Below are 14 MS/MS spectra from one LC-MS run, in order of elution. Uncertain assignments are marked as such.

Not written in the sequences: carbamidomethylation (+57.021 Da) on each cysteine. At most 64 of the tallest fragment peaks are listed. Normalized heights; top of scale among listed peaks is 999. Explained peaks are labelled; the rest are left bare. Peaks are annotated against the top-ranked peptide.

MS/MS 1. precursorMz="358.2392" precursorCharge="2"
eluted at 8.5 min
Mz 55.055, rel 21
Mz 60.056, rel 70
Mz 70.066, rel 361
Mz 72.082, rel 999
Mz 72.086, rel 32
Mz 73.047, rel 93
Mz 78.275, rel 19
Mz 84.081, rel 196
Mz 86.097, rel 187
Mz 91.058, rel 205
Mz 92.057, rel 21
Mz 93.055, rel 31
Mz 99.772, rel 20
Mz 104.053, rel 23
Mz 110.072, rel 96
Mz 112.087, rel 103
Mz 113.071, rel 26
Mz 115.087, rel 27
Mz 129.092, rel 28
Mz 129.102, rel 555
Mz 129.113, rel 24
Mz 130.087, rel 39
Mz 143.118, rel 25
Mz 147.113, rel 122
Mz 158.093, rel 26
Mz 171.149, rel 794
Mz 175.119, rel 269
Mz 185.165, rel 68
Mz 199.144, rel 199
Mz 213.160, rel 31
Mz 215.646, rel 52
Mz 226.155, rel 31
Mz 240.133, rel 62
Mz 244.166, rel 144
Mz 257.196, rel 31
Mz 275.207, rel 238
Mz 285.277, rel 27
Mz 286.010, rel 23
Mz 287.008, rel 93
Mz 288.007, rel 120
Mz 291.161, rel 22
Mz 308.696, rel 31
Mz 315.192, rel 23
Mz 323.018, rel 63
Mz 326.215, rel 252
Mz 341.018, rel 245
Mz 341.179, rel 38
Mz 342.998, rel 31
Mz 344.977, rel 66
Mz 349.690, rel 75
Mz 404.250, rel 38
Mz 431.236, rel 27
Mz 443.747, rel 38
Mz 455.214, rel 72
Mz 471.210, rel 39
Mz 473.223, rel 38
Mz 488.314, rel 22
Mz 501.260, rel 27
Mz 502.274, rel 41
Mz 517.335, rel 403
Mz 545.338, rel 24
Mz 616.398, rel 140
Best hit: unidentified

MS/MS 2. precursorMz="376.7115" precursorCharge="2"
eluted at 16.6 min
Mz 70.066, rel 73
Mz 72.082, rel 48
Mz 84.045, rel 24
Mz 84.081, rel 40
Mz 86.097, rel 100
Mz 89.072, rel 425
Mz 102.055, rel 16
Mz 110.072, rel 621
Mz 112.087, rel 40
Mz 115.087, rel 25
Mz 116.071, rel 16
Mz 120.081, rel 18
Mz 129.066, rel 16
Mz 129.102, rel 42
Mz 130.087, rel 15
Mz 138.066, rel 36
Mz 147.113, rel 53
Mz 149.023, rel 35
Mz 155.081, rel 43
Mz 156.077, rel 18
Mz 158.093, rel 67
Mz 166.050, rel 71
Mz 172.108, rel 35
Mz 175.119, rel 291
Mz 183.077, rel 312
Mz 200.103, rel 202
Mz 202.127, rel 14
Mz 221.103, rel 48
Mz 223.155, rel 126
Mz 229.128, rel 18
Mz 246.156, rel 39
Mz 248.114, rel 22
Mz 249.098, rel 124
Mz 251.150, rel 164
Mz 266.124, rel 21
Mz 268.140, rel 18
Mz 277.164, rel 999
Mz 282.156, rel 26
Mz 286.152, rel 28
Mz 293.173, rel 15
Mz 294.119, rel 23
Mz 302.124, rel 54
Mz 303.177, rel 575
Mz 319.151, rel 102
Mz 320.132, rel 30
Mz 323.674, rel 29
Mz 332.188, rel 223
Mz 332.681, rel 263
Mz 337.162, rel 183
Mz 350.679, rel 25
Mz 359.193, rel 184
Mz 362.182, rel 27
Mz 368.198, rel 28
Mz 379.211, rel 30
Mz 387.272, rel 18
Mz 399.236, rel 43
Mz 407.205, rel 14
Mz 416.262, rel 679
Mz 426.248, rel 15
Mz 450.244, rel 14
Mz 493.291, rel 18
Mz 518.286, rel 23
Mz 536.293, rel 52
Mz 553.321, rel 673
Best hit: not identified

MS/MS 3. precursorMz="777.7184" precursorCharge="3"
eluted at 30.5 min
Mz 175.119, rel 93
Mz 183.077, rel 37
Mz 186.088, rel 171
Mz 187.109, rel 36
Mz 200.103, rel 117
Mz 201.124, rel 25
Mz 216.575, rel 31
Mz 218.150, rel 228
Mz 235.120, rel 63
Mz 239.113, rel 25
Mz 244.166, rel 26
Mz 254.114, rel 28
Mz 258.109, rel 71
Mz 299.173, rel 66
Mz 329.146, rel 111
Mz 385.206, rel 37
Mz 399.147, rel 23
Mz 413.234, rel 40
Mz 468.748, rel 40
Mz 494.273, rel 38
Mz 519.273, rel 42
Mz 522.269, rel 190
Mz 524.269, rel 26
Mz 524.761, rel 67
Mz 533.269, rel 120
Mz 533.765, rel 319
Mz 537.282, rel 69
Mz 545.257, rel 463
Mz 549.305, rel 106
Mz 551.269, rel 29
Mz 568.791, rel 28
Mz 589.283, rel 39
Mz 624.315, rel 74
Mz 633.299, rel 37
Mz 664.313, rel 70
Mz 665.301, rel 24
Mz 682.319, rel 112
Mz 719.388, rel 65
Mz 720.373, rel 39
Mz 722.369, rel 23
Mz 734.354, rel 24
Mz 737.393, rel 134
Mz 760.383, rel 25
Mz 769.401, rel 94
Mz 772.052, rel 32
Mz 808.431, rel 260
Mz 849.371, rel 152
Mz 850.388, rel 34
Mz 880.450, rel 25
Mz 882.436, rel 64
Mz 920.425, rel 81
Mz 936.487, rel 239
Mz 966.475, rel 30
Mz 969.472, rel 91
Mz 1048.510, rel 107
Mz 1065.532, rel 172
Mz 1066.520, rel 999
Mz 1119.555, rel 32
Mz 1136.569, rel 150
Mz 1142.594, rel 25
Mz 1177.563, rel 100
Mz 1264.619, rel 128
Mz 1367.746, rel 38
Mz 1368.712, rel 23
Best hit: not identified

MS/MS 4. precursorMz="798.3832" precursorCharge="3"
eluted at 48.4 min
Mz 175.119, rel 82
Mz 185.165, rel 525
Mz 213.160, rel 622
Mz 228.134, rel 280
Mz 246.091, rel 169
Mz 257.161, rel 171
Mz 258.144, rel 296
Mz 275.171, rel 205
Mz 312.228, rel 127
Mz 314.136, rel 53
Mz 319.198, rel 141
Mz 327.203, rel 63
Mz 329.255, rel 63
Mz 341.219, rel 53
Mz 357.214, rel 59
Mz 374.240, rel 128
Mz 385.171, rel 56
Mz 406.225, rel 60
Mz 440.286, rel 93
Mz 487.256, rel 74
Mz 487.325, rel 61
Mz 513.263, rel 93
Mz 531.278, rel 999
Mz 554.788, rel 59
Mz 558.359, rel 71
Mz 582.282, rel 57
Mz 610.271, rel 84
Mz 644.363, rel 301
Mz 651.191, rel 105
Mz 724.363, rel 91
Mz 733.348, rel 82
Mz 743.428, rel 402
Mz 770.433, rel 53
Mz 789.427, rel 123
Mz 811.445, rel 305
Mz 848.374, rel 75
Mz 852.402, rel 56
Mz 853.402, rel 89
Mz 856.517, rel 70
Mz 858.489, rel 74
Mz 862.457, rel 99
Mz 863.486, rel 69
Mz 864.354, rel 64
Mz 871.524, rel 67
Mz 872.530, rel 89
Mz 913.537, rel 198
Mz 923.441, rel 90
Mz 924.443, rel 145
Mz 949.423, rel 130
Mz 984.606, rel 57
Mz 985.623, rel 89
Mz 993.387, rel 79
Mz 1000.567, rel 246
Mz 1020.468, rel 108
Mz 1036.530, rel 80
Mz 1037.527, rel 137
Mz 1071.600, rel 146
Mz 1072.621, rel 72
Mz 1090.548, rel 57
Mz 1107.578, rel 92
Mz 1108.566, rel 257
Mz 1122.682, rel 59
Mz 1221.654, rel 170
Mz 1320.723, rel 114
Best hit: none found
Part of the spectrum fits: MNLNHLEAIALVQK, charge 2, m/z 797.44; its peaks: b2 246.09, y2 275.17, y3 374.24, y4 487.33, y5 558.36, b7 852.40, y8 871.52, b8 923.44, y9 984.61, b9 1036.53

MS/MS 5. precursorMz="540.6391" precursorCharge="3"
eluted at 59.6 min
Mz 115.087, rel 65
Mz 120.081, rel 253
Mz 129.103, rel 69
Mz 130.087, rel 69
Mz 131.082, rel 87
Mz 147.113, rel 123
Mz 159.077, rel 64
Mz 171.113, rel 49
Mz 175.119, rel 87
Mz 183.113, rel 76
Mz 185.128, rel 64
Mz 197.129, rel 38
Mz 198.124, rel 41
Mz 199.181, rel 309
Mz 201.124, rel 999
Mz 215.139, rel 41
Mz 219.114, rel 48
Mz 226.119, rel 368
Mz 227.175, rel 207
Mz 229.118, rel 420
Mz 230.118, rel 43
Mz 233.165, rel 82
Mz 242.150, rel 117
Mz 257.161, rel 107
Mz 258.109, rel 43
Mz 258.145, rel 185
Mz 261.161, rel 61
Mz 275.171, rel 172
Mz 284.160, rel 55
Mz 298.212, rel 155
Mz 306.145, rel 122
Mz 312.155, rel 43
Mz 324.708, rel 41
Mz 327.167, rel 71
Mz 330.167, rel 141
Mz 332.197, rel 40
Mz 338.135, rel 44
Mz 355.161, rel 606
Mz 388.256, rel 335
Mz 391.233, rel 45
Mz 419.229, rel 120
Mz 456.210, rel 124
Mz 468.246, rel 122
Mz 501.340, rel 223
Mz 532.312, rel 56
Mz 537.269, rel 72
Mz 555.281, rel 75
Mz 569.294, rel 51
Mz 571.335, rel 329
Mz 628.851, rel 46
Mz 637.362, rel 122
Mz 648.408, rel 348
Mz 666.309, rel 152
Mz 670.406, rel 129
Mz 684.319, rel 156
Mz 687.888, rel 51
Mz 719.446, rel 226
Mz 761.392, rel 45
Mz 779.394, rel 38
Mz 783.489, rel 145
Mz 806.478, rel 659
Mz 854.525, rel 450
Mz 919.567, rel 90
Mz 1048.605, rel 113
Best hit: none found
Part of the spectrum fits: LLALVPWLR, charge 2, m/z 540.85; its peaks: y1 175.12, b2 227.18, b3 298.21, y4 571.34, y5 670.41, y6 783.49, y7 854.53

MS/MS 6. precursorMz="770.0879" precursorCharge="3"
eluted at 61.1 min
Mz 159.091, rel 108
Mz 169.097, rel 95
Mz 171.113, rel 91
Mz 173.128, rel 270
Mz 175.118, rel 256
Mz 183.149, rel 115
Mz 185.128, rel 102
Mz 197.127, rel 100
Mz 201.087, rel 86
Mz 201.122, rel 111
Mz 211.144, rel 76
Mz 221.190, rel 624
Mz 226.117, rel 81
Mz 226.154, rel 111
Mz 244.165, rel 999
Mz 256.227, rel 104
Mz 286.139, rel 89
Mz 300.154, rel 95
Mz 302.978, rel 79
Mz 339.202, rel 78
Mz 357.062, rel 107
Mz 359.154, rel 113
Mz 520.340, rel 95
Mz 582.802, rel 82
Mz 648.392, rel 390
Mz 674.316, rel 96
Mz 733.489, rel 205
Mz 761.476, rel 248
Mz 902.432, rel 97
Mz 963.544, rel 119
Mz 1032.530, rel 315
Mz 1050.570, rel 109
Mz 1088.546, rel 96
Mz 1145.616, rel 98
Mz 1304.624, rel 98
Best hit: no confident match

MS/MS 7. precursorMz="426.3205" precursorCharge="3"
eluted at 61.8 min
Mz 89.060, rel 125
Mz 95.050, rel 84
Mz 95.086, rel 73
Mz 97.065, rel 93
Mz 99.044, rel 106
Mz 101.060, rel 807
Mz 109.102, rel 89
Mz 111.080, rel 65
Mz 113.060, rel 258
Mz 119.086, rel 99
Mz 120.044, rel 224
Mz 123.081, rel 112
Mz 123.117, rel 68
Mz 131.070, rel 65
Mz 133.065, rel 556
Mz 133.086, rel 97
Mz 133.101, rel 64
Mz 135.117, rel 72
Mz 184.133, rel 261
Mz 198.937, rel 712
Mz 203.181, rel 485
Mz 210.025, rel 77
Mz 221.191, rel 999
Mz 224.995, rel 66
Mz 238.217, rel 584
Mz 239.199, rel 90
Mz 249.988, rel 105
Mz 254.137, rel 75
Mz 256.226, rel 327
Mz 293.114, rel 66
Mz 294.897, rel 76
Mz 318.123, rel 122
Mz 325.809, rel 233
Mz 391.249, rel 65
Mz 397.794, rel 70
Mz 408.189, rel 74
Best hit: unassigned

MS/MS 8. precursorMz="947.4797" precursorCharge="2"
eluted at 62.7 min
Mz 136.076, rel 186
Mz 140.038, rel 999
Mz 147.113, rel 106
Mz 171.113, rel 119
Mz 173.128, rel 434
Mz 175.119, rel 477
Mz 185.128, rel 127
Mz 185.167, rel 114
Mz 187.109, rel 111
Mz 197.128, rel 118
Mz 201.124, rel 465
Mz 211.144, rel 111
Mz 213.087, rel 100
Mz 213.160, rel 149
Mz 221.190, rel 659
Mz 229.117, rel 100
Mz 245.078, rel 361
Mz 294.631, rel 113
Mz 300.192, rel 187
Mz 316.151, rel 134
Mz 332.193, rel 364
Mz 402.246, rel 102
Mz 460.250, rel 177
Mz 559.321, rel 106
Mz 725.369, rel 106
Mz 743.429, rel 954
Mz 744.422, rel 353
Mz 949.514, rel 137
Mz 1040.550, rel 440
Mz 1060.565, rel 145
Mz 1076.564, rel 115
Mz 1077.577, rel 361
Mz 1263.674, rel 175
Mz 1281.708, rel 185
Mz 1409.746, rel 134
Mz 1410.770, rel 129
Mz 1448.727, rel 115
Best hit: no peptide assigned

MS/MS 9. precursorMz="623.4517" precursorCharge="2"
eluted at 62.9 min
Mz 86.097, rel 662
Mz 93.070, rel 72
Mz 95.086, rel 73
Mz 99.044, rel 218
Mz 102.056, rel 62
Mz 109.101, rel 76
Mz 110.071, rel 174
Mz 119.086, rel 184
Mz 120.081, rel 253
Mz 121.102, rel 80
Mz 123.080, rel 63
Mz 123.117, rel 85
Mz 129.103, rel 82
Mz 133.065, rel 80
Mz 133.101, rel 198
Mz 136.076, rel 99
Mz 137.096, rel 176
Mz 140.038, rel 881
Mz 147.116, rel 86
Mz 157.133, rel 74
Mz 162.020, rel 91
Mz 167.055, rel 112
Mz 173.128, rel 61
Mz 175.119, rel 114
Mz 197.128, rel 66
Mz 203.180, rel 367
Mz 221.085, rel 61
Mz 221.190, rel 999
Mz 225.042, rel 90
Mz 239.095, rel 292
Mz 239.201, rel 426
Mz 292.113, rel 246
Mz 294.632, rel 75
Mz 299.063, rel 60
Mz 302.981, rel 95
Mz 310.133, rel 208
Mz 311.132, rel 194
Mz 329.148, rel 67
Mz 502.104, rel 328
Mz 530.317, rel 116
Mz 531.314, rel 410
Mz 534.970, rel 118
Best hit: unknown

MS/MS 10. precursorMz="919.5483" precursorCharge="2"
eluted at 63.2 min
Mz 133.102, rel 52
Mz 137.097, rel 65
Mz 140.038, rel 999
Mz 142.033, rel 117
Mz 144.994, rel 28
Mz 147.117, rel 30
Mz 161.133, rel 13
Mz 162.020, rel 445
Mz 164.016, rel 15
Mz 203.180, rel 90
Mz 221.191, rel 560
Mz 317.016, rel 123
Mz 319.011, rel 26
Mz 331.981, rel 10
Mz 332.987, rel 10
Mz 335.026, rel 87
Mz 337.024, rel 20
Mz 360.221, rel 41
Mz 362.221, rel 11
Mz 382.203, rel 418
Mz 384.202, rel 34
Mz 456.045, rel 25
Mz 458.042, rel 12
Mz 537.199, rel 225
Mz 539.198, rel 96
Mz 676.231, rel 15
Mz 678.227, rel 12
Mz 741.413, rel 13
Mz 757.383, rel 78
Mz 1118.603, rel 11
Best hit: unknown

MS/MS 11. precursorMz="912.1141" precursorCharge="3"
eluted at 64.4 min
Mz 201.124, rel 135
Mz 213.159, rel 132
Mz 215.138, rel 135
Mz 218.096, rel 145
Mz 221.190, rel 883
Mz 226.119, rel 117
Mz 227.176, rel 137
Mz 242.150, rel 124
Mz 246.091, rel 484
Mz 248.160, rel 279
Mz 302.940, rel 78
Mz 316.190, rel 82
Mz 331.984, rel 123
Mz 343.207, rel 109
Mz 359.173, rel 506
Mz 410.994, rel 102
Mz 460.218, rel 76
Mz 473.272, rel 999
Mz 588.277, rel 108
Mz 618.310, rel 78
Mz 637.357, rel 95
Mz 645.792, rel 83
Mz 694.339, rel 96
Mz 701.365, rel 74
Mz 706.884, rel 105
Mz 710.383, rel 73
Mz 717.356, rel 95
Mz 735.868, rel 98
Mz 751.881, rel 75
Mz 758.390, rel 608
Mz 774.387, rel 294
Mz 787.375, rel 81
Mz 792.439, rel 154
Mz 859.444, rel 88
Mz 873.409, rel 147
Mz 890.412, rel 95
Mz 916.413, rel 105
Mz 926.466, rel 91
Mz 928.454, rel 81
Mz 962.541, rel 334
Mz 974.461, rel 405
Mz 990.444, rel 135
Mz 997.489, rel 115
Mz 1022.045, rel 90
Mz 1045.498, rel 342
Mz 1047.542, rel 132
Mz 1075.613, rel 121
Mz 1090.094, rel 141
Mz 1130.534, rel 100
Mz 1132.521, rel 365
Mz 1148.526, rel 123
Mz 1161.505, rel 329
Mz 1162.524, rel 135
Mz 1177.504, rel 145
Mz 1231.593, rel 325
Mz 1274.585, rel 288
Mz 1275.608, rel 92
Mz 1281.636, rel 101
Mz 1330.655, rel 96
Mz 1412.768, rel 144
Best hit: no confident match
Part of the spectrum fits: NMITGAAQM[Oxidation]DGAILVVSATDGPMPQTK, charge 3, m/z 911.78; its peaks: b2 246.09, y2 248.16, b3 359.17, y4 473.27, b6 588.28, y6 701.37, y7 758.39, b8 787.38, y8 873.41, y9 974.46, y10 1045.50, b12 1177.50, y12 1231.59

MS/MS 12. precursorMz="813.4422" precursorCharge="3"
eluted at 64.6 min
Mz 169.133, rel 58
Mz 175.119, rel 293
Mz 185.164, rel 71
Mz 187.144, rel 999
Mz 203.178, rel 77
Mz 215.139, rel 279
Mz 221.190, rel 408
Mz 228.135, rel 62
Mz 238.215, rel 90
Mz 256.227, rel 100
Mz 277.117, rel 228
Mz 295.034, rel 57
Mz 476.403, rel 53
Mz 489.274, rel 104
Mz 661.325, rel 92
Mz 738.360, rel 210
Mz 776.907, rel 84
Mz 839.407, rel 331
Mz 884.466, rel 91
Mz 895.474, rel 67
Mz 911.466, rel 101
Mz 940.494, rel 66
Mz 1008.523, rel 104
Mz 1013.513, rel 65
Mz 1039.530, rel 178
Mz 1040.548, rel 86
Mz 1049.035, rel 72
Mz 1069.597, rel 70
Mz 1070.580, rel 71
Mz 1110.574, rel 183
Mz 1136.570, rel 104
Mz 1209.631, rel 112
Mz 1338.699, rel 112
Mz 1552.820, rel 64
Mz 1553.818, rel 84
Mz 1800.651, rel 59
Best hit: no reliable match
Part of the spectrum fits: TIGGETLTLTLEVAQHIGDNTVR, charge 3, m/z 813.43; its peaks: y1 175.12, b2 215.14, y4 489.27, y6 661.33, y8 911.47, y9 1039.53, y11 1209.63

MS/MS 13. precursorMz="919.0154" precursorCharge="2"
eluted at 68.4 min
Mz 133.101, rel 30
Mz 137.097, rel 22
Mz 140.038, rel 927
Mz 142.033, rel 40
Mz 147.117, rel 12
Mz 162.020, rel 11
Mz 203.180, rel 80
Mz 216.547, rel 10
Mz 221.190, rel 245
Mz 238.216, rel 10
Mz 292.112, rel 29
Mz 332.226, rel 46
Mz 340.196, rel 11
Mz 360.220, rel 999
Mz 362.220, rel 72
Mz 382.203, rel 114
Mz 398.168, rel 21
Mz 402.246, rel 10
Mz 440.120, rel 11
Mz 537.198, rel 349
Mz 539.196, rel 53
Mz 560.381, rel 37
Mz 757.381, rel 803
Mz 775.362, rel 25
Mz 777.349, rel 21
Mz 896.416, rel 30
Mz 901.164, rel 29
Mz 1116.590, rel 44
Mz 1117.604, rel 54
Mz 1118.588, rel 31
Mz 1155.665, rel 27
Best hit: no peptide assigned

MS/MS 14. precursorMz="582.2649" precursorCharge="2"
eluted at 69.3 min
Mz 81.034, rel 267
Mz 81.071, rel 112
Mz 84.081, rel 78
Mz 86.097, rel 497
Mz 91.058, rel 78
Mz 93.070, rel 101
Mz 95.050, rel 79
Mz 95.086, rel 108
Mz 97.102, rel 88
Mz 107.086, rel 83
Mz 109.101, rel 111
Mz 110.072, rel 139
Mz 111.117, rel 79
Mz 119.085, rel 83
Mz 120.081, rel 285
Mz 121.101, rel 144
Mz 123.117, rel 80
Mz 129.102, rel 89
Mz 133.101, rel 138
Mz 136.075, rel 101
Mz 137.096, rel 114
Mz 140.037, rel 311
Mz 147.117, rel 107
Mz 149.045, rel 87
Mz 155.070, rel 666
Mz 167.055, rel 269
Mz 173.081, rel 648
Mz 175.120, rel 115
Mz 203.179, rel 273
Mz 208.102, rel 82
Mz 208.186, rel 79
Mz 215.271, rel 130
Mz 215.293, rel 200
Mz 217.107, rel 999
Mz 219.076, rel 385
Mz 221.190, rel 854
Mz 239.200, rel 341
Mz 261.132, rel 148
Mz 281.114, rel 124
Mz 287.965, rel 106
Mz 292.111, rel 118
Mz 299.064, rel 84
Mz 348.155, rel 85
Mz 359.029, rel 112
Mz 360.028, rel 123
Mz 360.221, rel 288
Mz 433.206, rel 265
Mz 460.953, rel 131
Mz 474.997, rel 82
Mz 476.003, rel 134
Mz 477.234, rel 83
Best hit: not identified

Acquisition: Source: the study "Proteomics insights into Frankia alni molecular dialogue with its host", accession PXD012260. In terms of species, the sample is from Frankia alni ACN14a. Recorded for this sample: strain: ACN14a. Enzymatic digestion was performed using trypsin. The peptides were measured on Q Exactive.